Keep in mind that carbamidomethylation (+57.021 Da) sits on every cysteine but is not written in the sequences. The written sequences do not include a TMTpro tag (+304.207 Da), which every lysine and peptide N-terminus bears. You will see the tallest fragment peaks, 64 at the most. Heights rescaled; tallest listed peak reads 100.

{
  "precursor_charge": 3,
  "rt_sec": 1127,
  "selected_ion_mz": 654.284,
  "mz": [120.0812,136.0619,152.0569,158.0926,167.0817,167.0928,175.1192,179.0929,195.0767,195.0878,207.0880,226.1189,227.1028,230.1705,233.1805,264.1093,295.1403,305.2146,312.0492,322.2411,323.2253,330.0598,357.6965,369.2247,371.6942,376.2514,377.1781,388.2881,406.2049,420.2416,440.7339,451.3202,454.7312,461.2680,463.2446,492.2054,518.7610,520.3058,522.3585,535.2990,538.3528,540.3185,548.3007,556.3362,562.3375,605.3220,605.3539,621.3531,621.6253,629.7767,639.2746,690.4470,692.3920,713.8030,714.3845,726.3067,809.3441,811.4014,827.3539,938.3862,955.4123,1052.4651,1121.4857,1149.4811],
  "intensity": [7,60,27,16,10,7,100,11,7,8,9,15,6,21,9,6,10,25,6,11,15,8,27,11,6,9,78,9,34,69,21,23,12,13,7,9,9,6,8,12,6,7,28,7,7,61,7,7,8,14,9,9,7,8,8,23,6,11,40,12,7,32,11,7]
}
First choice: DQGHS[Phospho]PQTSFDSDR
Reliability: 0.99
Runners-up: none found
Chemical formula: C71[13C]7H119N22[15N]2O33P | Calculated monoisotopic mass: 1959.8285 Da | Matched intensity: 60% | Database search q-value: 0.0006 | Protein's organism: Mus musculus | Measured neutral mass: 1959.830 Da | Order taken from the database: S12-D13
Explained peaks: 120.08 = F immonium, 158.09 = y(1)-NH3, 167.09 = internal GH-CO, 175.12 = y(1), 195.09 = internal GH, 226.12 = internal PQ, 305.21 = intact tag, 371.69 = b(4)++, 377.18 = y(3), 406.20 = b(5)-H3PO4++, 420.24 = b(1), 454.73 = b(6)-H3PO4++, 492.21 = y(4), 518.76 = b(7)-H3PO4++, 520.31 = a(2), 548.30 = b(2), 605.32 = b(3), 621.63 = prec-H3PO4+++, 629.78 = y(11)-H3PO4++, 639.27 = y(5), 726.31 = y(6), 809.34 = y(7)-H2O, 811.40 = b(5)-H3PO4, 827.35 = y(7), 938.39 = y(8)-NH3, 955.41 = y(8), 1052.47 = y(9), 1121.49 = y(10)-H3PO4

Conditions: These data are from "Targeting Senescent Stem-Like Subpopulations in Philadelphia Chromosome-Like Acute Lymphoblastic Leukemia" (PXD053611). The sample under study is from Mus musculus. Sample details: run type: fraction series; material: leukemia cells from xenograft; health: CRLF2-rearranged Ph-like B-cell acute lymphoblastic leukemia; treatment: ruxolitinib in vivo; extract: TiO2 phosphopeptide enrichment; mixed channels: ruxolitinib 0, 3, 7, 28, 56 days in two xenograft models; fraction: 6. Digestion enzyme: trypsin. The spectra come from Q Exactive HF, and fragmentation was by HCD.